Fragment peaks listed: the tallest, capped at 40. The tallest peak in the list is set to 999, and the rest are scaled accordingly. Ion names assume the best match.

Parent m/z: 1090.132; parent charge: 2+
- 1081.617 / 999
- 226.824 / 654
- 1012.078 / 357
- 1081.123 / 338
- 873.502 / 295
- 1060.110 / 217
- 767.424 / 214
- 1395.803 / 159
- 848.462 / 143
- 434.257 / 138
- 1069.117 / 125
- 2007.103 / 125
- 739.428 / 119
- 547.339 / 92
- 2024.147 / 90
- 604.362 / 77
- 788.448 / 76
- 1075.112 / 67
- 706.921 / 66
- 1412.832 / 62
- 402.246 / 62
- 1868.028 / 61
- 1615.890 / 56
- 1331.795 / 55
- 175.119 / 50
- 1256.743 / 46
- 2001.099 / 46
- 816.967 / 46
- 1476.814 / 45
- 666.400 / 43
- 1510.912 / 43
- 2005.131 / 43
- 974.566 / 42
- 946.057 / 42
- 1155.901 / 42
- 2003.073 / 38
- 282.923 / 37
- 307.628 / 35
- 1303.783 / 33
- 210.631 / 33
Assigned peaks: 175.119 = y1; 402.246 = y4; 434.257 = b1; 547.339 = b2; 604.362 = b3; 666.400 = b9²⁺; 706.921 = y13²⁺; 739.428 = a4; 767.424 = b4; 788.448 = y14²⁺; 816.967 = y15²⁺; 848.462 = y8; 873.502 = y16²⁺; 946.057 = b14²⁺; 974.566 = b15²⁺; 1081.123 = parent-H2O²⁺; 1081.617 = parent-NH3²⁺; 1331.795 = b9; 1395.803 = y13-NH3; 1412.832 = y13; 1615.890 = y15-NH3; 2005.131 = b16
Putative peptide: (+304.21)-EIGYPLVVRPSYVLGGR, very high, 99%
Mods: a TMTpro tag on the N-terminus
Residues whose order the peaks leave open: P5-R9, P10-V13

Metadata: Proteolysis was carried out with trypsin. MS instrument: Orbitrap Fusion Lumos.